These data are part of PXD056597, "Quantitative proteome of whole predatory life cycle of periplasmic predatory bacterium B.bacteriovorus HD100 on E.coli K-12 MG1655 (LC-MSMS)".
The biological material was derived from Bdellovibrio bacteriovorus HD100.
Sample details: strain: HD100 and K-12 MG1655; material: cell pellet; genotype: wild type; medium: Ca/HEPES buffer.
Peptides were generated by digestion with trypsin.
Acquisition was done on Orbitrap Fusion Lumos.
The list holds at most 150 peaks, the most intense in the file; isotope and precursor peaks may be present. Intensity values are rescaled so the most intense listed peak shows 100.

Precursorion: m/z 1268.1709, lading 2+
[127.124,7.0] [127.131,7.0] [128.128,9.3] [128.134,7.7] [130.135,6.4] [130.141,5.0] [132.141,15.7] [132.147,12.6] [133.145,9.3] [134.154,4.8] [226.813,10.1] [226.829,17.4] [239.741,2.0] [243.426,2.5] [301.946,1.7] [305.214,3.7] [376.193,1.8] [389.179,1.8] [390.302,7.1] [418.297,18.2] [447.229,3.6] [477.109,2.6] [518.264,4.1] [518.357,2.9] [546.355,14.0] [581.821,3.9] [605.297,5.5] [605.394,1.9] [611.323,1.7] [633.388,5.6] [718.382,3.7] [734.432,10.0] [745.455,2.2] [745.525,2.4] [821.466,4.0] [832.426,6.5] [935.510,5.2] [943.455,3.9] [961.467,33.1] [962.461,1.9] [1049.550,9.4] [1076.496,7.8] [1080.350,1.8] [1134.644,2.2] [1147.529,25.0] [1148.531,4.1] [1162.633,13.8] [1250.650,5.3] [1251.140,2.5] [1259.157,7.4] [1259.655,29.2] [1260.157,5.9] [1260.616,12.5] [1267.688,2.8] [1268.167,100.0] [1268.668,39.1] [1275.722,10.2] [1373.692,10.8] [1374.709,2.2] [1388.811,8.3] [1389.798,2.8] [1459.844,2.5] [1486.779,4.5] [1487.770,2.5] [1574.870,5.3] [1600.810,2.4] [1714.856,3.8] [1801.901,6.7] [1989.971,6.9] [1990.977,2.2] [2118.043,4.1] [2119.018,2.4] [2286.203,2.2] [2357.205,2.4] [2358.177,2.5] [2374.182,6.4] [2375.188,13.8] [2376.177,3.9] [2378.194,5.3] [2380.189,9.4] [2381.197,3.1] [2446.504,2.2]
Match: [TMTpro]-LQSTSNNLLIADENLSAANSR
Estimated probability: 99%
Matched intensity: 82%
Backbone bonds with an ion: 18 of 20
Neutral mass: 2534.327 Da
Residues the ladder does not order: N19-R21
Labelled peaks: y3 +NSR (376.193), y4 +A (447.229), y5 +A (518.264), y6 +S (605.297), y7 +L (718.382), y8 +N (832.426), y9 +E (961.467), y10 +D (1076.496), y11 +A (1147.529), y12 +I (1260.616), y13 +L (1373.692), y14 +L (1486.779), y15 +N (1600.810), y16 +N (1714.856), y17 +S (1801.901), y19 +ST (1989.971), y20 +Q (2118.043), b1 +[TMTpro]-L (418.297), b2 +Q (546.355), b3 +S (633.388), b4 +T (734.432), b5 +S (821.466), b6 +N (935.510), b7 +N (1049.550), b8 +L (1162.633), b9 +L (1275.722), b10 +I (1388.811), b11 +A (1459.844), b12 +D (1574.870), y9-H2O (943.455), a1 (390.302), a2 (518.357), a3 (605.394), a8 (1134.644), prec-H2O(2+) (1259.157), prec-NH3(2+) (1259.655), prec(2+) (1268.167), whole tag (305.214), tag reporter (127.124), tag reporter (127.131), tag reporter (128.128), tag reporter (128.134), tag reporter (130.135), tag reporter (130.141), tag reporter (132.141), tag reporter (132.147), tag reporter (133.145), tag reporter (134.154), y11+i (1148.531), prec-NH3(2+)+i (1260.157), prec(2+)+i (1268.668), y14+i (1487.770), y19+i (1990.977)